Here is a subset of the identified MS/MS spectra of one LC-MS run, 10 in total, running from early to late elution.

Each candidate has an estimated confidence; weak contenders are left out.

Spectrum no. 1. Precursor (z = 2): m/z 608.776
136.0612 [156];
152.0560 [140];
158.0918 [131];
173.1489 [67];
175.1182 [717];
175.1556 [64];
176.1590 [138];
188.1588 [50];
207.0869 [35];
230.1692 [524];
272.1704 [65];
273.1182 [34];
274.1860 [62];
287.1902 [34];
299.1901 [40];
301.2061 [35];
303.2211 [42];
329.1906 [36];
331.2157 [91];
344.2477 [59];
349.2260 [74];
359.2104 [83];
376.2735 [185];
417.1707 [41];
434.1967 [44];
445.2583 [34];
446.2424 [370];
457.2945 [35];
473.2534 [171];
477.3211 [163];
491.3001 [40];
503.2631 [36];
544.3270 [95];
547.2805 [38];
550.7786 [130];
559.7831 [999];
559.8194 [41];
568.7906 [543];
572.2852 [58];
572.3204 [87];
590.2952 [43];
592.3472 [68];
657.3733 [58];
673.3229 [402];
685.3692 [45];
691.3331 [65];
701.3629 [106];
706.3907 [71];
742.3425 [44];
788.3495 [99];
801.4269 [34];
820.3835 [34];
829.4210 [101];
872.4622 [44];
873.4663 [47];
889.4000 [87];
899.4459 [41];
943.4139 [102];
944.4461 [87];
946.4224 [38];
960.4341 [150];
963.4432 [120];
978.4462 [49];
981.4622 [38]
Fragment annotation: y1-NH3 = 158.0918, y1 = 175.1182, whole tag = 230.1692, y2-NH3 = 273.1182, a1 = 303.2211, b1 = 331.2157, y4-NH3 = 417.1707, y4 = 434.1967, b2 = 446.2424, b3 = 503.2631, y5 = 547.2805, prec-H3PO4(2+) = 559.7831, b4-H3PO4 = 572.2852, y7-H3PO4 = 673.3229, b5-H3PO4 = 685.3692, y8-H3PO4 = 788.3495, b7-H3PO4 = 829.4210, b8-H3PO4 = 944.4461
Peptide: [+229.1629]-TDGS[+79.9663]ISGDR
Conf.: high

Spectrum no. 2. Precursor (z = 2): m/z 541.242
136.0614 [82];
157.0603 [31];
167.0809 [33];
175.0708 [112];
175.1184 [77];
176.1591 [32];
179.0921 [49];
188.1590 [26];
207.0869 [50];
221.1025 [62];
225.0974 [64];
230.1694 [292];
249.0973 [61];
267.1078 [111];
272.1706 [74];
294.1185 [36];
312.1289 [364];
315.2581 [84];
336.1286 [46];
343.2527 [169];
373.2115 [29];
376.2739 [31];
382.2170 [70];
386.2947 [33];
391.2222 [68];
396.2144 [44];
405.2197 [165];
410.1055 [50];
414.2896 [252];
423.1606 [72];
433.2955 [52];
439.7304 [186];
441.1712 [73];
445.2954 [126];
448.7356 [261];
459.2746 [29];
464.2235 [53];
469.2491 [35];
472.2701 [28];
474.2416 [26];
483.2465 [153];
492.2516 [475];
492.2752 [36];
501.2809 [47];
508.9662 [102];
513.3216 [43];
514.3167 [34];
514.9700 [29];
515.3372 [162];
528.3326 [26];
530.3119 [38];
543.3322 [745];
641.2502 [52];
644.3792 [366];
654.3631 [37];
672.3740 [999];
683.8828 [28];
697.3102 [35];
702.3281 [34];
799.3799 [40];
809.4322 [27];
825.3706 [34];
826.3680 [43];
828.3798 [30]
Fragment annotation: y2-H3PO4 = 175.0708, whole tag = 230.1694, int(EH-H2O) = 249.0973, int(EH) = 267.1078, y3-H3PO4 = 312.1289, a1 = 315.2581, b1 = 343.2527, a2 = 386.2947, b5-H2O(2+) = 396.2144, b5(2+) = 405.2197, y3 = 410.1055, b2 = 414.2896, b6-H3PO4(2+) = 439.7304, y4-H3PO4 = 441.1712, prec-H3PO4(2+) = 492.2516, a3 = 515.3372, b3 = 543.3322, y6-H3PO4 = 641.2502, a4 = 644.3792, b4-H2O = 654.3631, b4 = 672.3740, b5 = 809.4322
Peptide: [+229.1629]-LAEEHS[+79.9663]S
Conf.: fairly high
Could also be: [+229.1629]-LAEEHSS[+79.9663] - very low

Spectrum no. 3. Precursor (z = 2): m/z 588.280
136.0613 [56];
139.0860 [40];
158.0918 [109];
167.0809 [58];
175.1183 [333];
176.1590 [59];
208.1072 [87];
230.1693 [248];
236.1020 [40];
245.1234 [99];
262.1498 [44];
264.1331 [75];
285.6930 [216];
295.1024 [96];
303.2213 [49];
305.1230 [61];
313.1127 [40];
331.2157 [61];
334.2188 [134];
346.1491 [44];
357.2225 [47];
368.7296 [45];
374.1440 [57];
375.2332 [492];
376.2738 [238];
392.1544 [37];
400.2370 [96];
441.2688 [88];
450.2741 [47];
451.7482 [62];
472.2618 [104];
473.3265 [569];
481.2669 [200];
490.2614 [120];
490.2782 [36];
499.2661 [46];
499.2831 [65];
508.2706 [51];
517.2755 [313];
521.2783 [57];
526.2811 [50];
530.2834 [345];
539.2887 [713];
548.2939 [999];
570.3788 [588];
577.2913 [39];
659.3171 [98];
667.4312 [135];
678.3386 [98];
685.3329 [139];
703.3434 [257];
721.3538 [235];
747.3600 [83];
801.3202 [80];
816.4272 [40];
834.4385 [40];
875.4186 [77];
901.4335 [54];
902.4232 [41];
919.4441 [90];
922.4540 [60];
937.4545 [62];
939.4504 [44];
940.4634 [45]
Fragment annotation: y1-NH3 = 158.0918, y1 = 175.1183, whole tag = 230.1693, y2-NH3 = 245.1234, y2 = 262.1498, a1 = 303.2213, b1 = 331.2157, y3-H2O = 357.2225, y3 = 375.2332, b2-H3PO4 = 400.2370, y4 = 490.2614, prec-H3PO4(2+) = 539.2887, y5 = 577.2913, y6 = 678.3386, b5-H3PO4 = 703.3434, y7-H3PO4 = 747.3600, b5 = 801.3202, b6-H3PO4 = 816.4272
Peptide: [+229.1629]-TS[+79.9663]TSDLSR
Conf.: high

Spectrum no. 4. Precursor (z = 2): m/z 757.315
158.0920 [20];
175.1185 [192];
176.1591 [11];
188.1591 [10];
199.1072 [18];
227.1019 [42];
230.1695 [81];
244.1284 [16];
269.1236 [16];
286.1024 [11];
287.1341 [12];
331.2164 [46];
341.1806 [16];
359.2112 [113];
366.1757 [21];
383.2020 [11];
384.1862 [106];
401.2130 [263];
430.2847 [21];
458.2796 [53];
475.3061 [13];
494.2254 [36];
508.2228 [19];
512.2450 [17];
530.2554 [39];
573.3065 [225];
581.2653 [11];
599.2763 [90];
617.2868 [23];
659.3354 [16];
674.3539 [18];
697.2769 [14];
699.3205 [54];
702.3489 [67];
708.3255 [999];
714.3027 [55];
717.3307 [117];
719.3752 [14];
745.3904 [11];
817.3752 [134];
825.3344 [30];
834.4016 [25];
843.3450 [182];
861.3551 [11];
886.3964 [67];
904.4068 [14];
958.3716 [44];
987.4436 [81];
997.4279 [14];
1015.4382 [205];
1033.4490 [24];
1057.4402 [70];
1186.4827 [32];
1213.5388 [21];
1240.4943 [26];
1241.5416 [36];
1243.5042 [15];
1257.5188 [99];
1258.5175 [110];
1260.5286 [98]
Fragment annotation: y1-NH3 = 158.0920, y1 = 175.1185, int(EP-CO) = 199.1072, int(EP) = 227.1019, whole tag = 230.1695, y2-NH3 = 287.1341, a1 = 331.2164, b1 = 359.2112, y3-H2O = 383.2020, y3-NH3 = 384.1862, y3 = 401.2130, a2 = 430.2847, b2 = 458.2796, y4-H2O = 512.2450, y4 = 530.2554, b3 = 573.3065, y5-H3PO4 = 599.2763, a4 = 674.3539, b4 = 702.3489, prec-H3PO4(2+) = 708.3255, y6-H3PO4 = 714.3027, b5 = 817.3752, y7-H3PO4 = 843.3450, b6-H3PO4 = 886.3964, y8-H3PO4 = 958.3716, b7-H3PO4 = 1015.4382, y9-H3PO4 = 1057.4402, b9-H3PO4 = 1241.5416
Peptide: [+229.1629]-EVDEDS[+79.9663]EPER
Conf.: high

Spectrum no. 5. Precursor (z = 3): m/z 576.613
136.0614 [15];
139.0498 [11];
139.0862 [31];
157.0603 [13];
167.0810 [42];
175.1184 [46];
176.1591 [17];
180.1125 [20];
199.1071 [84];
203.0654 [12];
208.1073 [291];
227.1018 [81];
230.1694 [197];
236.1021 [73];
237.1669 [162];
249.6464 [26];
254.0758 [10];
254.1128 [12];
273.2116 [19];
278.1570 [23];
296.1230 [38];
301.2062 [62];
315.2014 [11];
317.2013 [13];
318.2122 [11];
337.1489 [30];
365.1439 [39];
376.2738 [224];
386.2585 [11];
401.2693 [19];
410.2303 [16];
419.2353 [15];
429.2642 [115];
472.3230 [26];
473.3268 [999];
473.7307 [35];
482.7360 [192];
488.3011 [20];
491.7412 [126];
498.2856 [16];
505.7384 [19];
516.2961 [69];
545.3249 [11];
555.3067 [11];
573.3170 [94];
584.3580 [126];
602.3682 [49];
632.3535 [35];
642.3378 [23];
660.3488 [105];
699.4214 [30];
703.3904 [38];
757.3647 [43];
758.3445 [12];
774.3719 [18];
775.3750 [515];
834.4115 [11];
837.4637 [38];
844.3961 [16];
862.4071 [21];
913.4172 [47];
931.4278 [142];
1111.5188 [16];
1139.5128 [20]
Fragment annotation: int(PE-CO) = 199.1071, int(SD) = 203.0654, int(PE) = 227.1018, whole tag = 230.1694, y2(2+) = 237.1669, a1 = 273.2116, b1 = 301.2062, y1 = 376.2738, a2 = 401.2693, b2 = 429.2642, y2 = 473.3268, a3 = 488.3011, b3-H2O = 498.2856, b3 = 516.2961, a4 = 545.3249, b4-H2O = 555.3067, b4 = 573.3170, y3-H2O = 584.3580, y3 = 602.3682, a5 = 632.3535, b5-H2O = 642.3378, b5 = 660.3488, y4 = 699.4214, b6-H2O = 757.3647, b6-NH3 = 758.3445, b6 = 775.3750, a7 = 834.4115, b7-H2O = 844.3961, b7 = 862.4071, b8-H3PO4 = 931.4278
Peptide: [+229.1629]-AQSGSDSS[+79.9663]PEPK[+229.1629]
Conf.: high

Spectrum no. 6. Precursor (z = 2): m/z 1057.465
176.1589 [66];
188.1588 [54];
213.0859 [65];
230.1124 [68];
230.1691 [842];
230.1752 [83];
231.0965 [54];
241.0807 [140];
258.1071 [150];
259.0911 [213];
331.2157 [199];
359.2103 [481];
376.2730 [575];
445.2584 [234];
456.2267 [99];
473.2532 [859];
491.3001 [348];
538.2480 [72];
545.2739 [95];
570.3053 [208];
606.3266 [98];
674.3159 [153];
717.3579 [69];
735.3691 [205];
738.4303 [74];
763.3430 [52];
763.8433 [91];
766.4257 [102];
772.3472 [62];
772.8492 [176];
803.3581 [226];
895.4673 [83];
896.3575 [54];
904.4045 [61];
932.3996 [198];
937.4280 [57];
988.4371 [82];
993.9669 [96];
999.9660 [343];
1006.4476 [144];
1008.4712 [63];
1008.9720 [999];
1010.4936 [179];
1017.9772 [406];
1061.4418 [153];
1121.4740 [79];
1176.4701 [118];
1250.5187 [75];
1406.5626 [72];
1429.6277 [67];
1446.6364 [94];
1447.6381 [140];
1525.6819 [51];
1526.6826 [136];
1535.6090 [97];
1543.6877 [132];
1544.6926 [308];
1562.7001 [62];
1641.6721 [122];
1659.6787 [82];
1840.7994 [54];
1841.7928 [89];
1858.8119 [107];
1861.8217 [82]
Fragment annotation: whole tag = 230.1691, a1 = 331.2157, b1 = 359.2103, y1 = 376.2730, a2 = 445.2584, b2-NH3 = 456.2267, b2 = 473.2532, y2 = 491.3001, int(PPVED) = 538.2480, b3 = 570.3053, y3 = 606.3266, y4-H2O = 717.3579, y4 = 735.3691, a5 = 738.4303, b5 = 766.4257, y12-H3PO4(2+) = 772.3472, b6 = 895.4673, y6 = 937.4280, y7-H3PO4 = 1006.4476, prec-H3PO4(2+) = 1008.4712, b7 = 1010.4936, y8-H3PO4 = 1121.4740, y9-H3PO4 = 1250.5187, y11-H3PO4 = 1446.6364, y11-H3PO4 13C = 1447.6381, y12-H3PO4 = 1543.6877, y12 = 1641.6721
Peptide: [+229.1629]-ENPPVEDS[+79.9663]SDEDDK[+229.1629]
Conf.: fairly high
Could also be: [+229.1629]-ENPPVEDSS[+79.9663]DEDDK[+229.1629] - very low

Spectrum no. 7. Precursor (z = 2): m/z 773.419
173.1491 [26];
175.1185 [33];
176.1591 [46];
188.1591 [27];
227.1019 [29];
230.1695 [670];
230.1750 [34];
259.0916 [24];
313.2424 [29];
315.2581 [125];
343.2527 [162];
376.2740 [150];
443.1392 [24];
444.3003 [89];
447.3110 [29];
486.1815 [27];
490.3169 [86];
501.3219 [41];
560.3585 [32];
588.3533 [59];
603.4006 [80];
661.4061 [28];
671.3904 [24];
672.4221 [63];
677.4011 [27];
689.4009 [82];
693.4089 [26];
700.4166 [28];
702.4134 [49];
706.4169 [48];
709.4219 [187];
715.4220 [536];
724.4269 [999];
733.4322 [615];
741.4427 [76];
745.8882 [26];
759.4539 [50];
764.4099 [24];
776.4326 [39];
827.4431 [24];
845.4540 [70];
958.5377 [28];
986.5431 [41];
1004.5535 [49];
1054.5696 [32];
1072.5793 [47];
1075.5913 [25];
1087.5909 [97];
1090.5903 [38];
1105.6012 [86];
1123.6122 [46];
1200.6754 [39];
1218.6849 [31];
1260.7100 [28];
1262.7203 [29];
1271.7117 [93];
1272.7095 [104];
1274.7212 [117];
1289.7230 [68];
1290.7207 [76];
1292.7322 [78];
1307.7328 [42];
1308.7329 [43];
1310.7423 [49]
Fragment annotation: whole tag = 230.1695, a1 = 315.2581, b1 = 343.2527, y1 = 376.2740, b2 = 444.3003, y2 = 490.3169, b3 = 501.3219, a4 = 560.3585, b4 = 588.3533, y3 = 603.4006, a5 = 661.4061, b5-H2O = 671.3904, y4-H3PO4 = 672.4221, b5 = 689.4009, prec-H3PO4(2+) = 724.4269, y5-H3PO4 = 759.4539, prec-H2O(2+) = 764.4099, b6 = 776.4326, b7-H3PO4 = 845.4540, b8-H3PO4 = 958.5377, y8-H3PO4 = 1004.5535, b9-H3PO4 = 1072.5793, y9-H3PO4 = 1105.6012
Peptide: [+229.1629]-LTGSTSS[+79.9663]LNK[+229.1629]
Conf.: high

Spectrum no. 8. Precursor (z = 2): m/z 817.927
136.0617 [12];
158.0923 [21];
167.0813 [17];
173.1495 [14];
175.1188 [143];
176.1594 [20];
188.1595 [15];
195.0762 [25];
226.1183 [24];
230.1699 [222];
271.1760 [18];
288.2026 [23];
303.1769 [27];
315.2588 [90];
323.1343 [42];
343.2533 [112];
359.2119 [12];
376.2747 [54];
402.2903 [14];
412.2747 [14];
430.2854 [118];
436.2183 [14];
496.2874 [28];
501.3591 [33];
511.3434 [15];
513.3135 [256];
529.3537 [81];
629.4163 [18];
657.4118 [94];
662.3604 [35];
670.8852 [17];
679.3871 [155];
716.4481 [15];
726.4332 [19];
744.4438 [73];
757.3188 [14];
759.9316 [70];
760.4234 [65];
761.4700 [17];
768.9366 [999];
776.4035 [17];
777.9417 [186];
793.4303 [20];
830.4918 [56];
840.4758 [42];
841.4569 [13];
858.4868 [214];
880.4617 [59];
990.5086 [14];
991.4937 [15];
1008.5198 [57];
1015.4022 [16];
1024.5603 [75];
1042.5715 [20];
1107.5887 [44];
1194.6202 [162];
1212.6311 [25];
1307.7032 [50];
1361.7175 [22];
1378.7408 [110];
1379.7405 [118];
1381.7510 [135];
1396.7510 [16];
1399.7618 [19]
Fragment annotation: y1-NH3 = 158.0923, y1 = 175.1188, int(PQ) = 226.1183, whole tag = 230.1699, y2-NH3 = 271.1760, y2 = 288.2026, a1 = 315.2588, b1 = 343.2533, a2 = 402.2903, b2-H2O = 412.2747, b2 = 430.2854, y4-NH3 = 496.2874, a3 = 501.3591, b3-H2O = 511.3434, y4 = 513.3135, b3 = 529.3537, a4 = 629.4163, b4 = 657.4118, y6-H3PO4 = 679.3871, a5 = 716.4481, b5-H2O = 726.4332, b5 = 744.4438, prec-H3PO4(2+) = 768.9366, y7-H3PO4 = 793.4303, a6 = 830.4918, b6-H2O = 840.4758, b6-NH3 = 841.4569, b6 = 858.4868, y8-H3PO4 = 880.4617, y9-H3PO4 = 1008.5198, b8-H3PO4 = 1024.5603, y10-H3PO4 = 1107.5887, y11-H3PO4 = 1194.6202
Peptide: [+229.1629]-LSVQSNPS[+79.9663]PQLR
Conf.: high

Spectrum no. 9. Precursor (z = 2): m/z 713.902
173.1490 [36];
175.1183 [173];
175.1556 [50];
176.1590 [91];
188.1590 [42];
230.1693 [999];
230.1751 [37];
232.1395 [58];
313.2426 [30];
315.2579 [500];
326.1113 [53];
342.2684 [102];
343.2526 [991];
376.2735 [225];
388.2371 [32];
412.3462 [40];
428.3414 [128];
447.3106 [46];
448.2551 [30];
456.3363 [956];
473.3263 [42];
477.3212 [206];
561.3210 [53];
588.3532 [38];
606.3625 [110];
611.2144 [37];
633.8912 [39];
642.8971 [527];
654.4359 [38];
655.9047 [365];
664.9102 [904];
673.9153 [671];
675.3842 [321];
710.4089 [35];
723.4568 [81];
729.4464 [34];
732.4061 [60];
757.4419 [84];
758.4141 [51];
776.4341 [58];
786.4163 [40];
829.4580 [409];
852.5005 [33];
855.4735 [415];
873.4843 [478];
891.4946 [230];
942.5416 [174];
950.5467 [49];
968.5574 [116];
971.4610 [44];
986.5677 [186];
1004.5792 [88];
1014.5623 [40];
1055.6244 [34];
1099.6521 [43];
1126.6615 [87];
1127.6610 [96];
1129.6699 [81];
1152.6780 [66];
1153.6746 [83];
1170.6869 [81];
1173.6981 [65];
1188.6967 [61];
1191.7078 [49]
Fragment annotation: whole tag = 230.1693, a1 = 315.2579, b1 = 343.2526, y1 = 376.2735, a2 = 428.3414, b2 = 456.3363, y2 = 477.3212, y3-H2O = 588.3532, y3 = 606.3625, b4 = 654.4359, prec-H3PO4(2+) = 664.9102, y4-H3PO4 = 675.3842, b5-H3PO4 = 723.4568, y5-H3PO4 = 776.4341, b6-H3PO4 = 852.5005, y6-H3PO4 = 873.4843, y6 = 971.4610, y7-H3PO4 = 986.5677
Peptide: [+229.1629]-ILPTS[+79.9663]ETK[+229.1629]
Conf.: high

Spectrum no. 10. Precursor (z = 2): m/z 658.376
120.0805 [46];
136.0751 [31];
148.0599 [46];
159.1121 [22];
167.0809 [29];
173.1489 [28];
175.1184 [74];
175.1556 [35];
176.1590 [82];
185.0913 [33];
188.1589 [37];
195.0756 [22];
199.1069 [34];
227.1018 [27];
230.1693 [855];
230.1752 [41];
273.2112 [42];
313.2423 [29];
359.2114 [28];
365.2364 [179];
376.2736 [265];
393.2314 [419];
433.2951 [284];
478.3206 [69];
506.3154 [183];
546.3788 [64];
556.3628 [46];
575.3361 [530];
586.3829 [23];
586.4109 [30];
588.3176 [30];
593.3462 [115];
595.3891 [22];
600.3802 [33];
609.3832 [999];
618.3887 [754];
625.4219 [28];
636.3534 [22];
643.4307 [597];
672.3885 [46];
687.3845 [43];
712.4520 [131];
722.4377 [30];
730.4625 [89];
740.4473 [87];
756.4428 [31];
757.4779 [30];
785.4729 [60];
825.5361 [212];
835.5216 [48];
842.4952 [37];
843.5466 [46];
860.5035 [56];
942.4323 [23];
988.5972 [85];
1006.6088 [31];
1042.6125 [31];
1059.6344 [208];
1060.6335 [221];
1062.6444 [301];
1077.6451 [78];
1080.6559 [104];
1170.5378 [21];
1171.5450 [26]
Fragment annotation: Imm-Y = 136.0751, whole tag = 230.1693, a1 = 365.2364, y1 = 376.2736, b1 = 393.2314, y2 = 433.2951, a2 = 478.3206, b2 = 506.3154, y3 = 546.3788, b3-H3PO4 = 575.3361, prec-H3PO4(2+) = 609.3832, y4-H2O = 625.4219, y4 = 643.4307, b4-H3PO4 = 672.3885, y5-H3PO4 = 712.4520, b5-H3PO4 = 785.4729, y6-H3PO4 = 825.5361, b6-H3PO4 = 842.4952
Peptide: [+229.1629]-YLS[+79.9663]PLGK[+229.1629]
Conf.: high

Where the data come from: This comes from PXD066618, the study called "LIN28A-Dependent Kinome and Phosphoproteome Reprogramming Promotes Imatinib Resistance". The sample was taken from Homo sapiens. The sample: material: cells; medium: IMDM with GlutaMAX and 10% fetal bovine serum; extract: pSer/pThr phosphopeptides (Ti4+-IMAC). The digestion used trypsin. Acquisition: HCD on Q Exactive Plus.